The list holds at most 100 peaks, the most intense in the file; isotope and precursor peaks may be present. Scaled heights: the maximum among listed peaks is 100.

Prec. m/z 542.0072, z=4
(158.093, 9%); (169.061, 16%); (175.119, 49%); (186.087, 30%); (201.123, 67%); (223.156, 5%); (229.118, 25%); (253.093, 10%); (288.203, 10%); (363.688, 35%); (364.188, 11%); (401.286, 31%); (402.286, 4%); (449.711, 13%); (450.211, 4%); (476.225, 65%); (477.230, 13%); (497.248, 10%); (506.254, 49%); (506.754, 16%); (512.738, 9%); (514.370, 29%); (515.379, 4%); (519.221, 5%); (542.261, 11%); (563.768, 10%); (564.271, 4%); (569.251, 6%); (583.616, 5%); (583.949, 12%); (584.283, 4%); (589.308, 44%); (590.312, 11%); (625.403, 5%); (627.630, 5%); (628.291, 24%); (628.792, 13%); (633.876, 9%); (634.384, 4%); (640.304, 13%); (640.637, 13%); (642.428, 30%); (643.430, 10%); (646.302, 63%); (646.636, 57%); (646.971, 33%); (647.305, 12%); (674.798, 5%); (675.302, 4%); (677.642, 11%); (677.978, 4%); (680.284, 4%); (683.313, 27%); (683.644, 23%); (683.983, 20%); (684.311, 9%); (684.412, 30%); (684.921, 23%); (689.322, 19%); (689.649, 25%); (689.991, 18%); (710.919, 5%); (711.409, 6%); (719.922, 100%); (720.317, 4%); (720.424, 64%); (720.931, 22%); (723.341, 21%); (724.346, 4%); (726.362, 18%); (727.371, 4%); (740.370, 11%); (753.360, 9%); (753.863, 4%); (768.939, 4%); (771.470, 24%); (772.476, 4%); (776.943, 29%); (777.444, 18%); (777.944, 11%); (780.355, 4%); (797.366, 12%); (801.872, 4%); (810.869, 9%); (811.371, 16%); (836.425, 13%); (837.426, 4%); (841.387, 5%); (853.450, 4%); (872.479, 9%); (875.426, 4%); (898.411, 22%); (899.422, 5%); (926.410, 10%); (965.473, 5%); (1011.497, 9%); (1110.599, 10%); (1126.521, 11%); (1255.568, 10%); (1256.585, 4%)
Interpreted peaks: 175.119 = y1, 476.225 = y3, 589.308 = y4, 726.362 = y5, 363.688 = y5²⁺, 841.387 = y6, 898.411 = y7, 449.711 = y7²⁺, 1011.497 = y8, 506.254 = y8²⁺, 1126.521 = y9, 563.768 = y9²⁺, 1255.568 = y10, 628.291 = y10²⁺, 753.360 = y12²⁺, 810.869 = y13²⁺, 583.616 = y14³⁺, 646.302 = y16³⁺, 689.322 = y17³⁺, 229.118 = b2, 797.366 = b7, 158.093 = y1-NH3, 497.248 = y8-H2O²⁺, 801.872 = y13-H2O²⁺, 569.251 = b10-NH3²⁺, 201.123 = a2, 253.093 = int DH, 364.188 = y5²⁺ iso1, 450.211 = y7²⁺ iso1, 477.230 = y3 iso1, 506.754 = y8²⁺ iso1, 564.271 = y9²⁺ iso1, 590.312 = y4 iso1, 628.792 = y10²⁺ iso1, 646.636 = y16³⁺ iso1, 646.971 = y16³⁺ iso2, 647.305 = y16³⁺ iso3, 727.371 = y5 iso1, 753.863 = y12²⁺ iso1, 811.371 = y13²⁺ iso1, 899.422 = y7 iso1
Best match: VEGMKDHIEDLGDHIWDR, confident
Mods: none
Calculated mass: 2164.0008 Da
Cleavages seen: 15 of 17
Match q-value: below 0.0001
Source protein: YjbH domain-containing protein (Pden_4134, A1B9K4)
Precursor neutral mass: 2164.000 Da
Residues whose order the peaks leave open: G3-M4, W16-D17

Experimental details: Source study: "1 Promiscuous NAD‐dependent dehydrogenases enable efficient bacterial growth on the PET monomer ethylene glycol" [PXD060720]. In terms of species, the sample is from Paracoccus denitrificans SD1. Cell pellets lysed in detergent with heat and sonication, reduced (TCEP), alkylated (iodoacetamide), SP3 cleanup and tryptic digest, C18 desalting; nanoLC C18 reversed-phase, Orbitrap, data-independent acquisition. Sample conditions: material: cells. Protein cleavage by trypsin. For these measurements the instrument was Orbitrap Exploris 480 and fragmentation was done by HCD.